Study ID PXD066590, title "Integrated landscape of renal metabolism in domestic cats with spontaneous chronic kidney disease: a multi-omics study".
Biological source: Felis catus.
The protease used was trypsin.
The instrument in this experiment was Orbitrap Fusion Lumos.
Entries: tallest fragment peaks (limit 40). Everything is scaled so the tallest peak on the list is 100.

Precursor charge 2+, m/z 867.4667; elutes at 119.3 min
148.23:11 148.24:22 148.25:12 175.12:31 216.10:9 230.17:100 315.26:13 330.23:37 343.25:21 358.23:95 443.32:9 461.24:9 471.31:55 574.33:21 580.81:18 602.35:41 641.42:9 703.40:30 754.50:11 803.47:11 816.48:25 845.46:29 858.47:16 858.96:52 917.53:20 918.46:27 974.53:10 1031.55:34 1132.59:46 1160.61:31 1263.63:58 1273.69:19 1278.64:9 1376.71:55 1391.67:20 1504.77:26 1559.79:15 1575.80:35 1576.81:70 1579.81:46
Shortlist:
#1 [TMT6plex]-QLMTLTNELSQAR 90%
Mods: a TMT 6/10/11-plex tag on the N-terminus
Formula: C70[13C]4H129N20[15N]O24S
Calculated monoisotopic mass: 1732.9345 Da
Error: -9.0 ppm
Bonds covered: 9 of 12
Observed mass: 1732.919 Da
Order not fixed by the main ion series: N7-E8, S10-A12
What each peak is:
148.23 11 ?
148.24 22 ?
148.25 12 ?
175.12 31 y1+
216.10 9 TN internal
230.17 100 intact tag
315.26 13 ?
330.23 37 a1+
343.25 21 ?
358.23 95 b1+
443.32 9 a2+
461.24 9 y4+
471.31 55 b2+
574.33 21 y5+
580.81 18 ?
602.35 41 b3+
641.42 9 ?
703.40 30 b4+
754.50 11 ?
803.47 11 ?
816.48 25 b5+
845.46 29 ?
858.47 16 p-H2O++
858.96 52 p-NH3++
917.53 20 b6+
918.46 27 y8+
974.53 10 ?
1031.55 34 ?
1132.59 46 y10+
1160.61 31 b8+
1263.63 58 y11+
1273.69 19 b9+
1278.64 9 ?
1376.71 55 y12+
1391.67 20 ?
1504.77 26 ?
1559.79 15 ?
1575.80 35 ?
1576.81 70 ?
1579.81 46 ?